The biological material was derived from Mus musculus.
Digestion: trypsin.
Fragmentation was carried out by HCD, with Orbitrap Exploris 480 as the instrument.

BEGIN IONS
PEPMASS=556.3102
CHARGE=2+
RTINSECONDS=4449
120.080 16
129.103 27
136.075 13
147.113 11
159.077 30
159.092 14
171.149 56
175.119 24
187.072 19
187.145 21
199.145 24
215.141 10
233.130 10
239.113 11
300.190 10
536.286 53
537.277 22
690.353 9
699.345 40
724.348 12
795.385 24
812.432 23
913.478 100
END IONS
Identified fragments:
y1 175.119
y4 536.286
y5 699.345
y6 812.432
y7 913.478
b2 199.145
b3 300.190
a2 171.149
int(TL-CO) 187.145
int(TL) 215.141
immonium Y 136.075
Best hit: VVTLYPYTR (almost certain)
Precursor error: -1.3 ppm | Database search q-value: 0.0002